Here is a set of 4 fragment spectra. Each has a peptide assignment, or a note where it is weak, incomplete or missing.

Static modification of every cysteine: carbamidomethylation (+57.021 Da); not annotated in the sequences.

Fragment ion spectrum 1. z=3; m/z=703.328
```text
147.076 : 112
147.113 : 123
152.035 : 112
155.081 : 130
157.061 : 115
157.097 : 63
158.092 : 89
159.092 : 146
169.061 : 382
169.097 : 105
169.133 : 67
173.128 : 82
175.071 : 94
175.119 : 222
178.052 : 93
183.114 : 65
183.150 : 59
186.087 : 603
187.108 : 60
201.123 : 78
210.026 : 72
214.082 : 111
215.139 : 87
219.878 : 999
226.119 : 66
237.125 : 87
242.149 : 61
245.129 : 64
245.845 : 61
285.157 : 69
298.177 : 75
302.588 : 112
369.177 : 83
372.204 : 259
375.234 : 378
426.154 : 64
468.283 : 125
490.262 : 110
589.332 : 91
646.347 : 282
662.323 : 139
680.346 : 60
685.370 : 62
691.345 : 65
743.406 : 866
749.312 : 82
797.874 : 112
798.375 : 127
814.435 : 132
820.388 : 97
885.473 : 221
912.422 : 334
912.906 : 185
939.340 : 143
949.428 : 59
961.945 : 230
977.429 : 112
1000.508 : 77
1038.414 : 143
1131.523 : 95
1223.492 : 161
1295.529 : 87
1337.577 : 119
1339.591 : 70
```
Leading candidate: GQVGGDVNVEMDAAPGVDLSR and a sodium ion in place of a proton (+21.982 Da), position not fixed by the fragments [90%]
Precursor neutral mass: 2106.962 Da
Labelled peaks: y1 +R = 175.119 | y3 +LS = 375.234 | y4 +D = 490.262 | y5 +V = 589.332 | y6 +G = 646.347 | y7 +P = 743.406 | y7²⁺ = 372.204 | y8 +A = 814.435 | y9 +A = 885.473 | y10 +D = 1000.508 | y15²⁺ = 797.874 | y18²⁺ +GGD = 912.422 | y19²⁺ +V = 961.945 | b2 +GQ = 186.087 | b3 +V = 285.157 | b10 = 977.429 | b12 +MD = 1223.492 | y2-NH3 = 245.129 | y4-NH3²⁺ = 237.125 | b2-NH3 = 169.061 | a2 = 158.092 | a10 = 949.428 | int. PG = 155.081 | int. VG = 157.097 | int. AP = 169.097 | int. LS-CO = 173.128 | int. LS-H2O = 183.114 | int. LS = 201.123 | int. APG = 226.119 | int. PGVD = 369.177 | y15²⁺ 13C = 798.375

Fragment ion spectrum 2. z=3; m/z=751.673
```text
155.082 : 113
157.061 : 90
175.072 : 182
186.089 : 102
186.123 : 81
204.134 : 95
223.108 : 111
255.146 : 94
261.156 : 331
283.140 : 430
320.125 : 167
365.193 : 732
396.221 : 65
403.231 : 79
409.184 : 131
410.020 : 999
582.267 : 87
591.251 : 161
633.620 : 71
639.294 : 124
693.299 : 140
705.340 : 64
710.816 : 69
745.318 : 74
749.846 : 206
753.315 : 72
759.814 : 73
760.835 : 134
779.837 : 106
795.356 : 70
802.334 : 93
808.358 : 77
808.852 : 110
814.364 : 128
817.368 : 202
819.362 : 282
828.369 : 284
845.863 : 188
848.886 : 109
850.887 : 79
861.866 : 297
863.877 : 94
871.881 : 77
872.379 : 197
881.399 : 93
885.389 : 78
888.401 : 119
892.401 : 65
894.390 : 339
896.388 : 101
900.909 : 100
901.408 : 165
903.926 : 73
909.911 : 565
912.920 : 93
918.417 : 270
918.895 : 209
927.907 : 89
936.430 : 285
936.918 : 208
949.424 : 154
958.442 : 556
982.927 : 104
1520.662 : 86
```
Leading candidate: SSYPGQITGNMICVGFLEGGK + a potassium ion in place of a proton (+37.956 Da) (site open) [40%]
Precursor neutral mass: 2251.997 Da
Labelled peaks: y2 +GK = 204.134 | y3 +G = 261.156 | y7 = 745.318 | y14 = 1520.662 | y14²⁺ = 760.835 | y15²⁺ +I = 817.368 | y16²⁺ +Q = 881.399 | y17²⁺ +G = 909.911 | y18²⁺ +P = 958.442 | y18³⁺ = 639.294 | b2 +SS = 175.072 | y2-H2O = 186.123 | y15-H2O²⁺ = 808.358 | y15-NH3²⁺ = 808.852 | y17-H2O²⁺ = 900.909 | y17-NH3²⁺ = 901.408 | y18-H2O²⁺ = 949.424 | b2-H2O = 157.061 | b3-H2O = 320.125 | int. PGQ = 283.140 | int. PGQI = 396.221

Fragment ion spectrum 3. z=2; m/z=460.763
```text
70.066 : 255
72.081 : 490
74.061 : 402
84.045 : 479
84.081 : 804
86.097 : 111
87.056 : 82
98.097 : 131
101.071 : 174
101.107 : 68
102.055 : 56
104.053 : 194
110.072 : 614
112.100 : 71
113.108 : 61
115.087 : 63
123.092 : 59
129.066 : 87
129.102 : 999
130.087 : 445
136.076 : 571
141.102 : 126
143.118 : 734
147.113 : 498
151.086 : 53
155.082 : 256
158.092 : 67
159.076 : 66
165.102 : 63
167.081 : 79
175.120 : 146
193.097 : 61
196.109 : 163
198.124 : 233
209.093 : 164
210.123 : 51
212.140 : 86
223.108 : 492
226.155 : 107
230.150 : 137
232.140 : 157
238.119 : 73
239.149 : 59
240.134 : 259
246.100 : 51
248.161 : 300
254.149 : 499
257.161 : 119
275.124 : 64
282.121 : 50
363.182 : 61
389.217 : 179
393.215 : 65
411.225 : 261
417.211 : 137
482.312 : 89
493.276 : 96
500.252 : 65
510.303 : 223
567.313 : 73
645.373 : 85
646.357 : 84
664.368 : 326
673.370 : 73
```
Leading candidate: NK(me)PGVYTK [85%]
Monoisotopic mass: 919.5127 Da
Backbone bonds with an ion: 5 of 7
Precursor neutral mass: 919.511 Da
Residues the ladder does not order: N1-K2, G4-V5
Labelled peaks: y1 +K = 147.113 | y2 +T = 248.161 | y3 +Y = 411.225 | y5 +GV = 567.313 | y6 +P = 664.368 | b2 +NK(me) = 257.161 | b5 +PGV = 510.303 | b6 +Y = 673.370 | y1-H2O = 129.102 | y1-NH3 = 130.087 | y2-H2O = 230.150 | y3-H2O = 393.215 | y6-H2O = 646.357 | b2-H2O = 239.149 | b2-NH3 = 240.134 | b5-NH3 = 493.276 | a1 = 87.056 | a5 = 482.312 | a6 = 645.373 | int. PGV = 254.149 | int. PGVY = 417.211 | P immonium = 70.066 | V immonium = 72.081 | T immonium = 74.061 | K-NH3 immonium = 84.081 | K immonium = 101.107 | Y immonium = 136.076

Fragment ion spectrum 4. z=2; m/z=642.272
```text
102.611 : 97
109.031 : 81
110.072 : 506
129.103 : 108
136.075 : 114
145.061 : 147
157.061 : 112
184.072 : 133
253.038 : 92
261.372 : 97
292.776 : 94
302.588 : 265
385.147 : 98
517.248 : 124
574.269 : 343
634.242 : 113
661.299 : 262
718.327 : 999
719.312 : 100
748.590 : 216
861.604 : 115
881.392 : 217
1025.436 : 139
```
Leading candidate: GSGGGSYGSGGGGGGGR [90%]
Monoisotopic mass: 1282.5287 Da
Backbone bonds with an ion: 7 of 16
Precursor neutral mass: 1282.529 Da
Residues the ladder does not order: G1-S2, G5-S6, G11-R17
Labelled peaks: y7 = 517.248 | y8 +G = 574.269 | y9 +S = 661.299 | y10 +G = 718.327 | y11 +Y = 881.392 | y13 +GS = 1025.436 | b2 +GS = 145.061 | b3-H2O = 184.072 | b6-H2O = 385.147 | Y immonium = 136.075

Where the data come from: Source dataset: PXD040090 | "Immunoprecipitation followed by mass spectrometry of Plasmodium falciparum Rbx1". Sample species: Plasmodium falciparum 3D7. Interaction partners of the Plasmodium falciparum RING-box protein Rbx1 were identified by Myc-Trap immunoprecipitation from parasites episomally expressing myc-tagged PfRbx1. Wild type D10 parasites processed the same way served as the control, with three experiments each. Proteolytic enzyme: trypsin. Acquisition details: instrument Q Exactive HF, fragmentation HCD.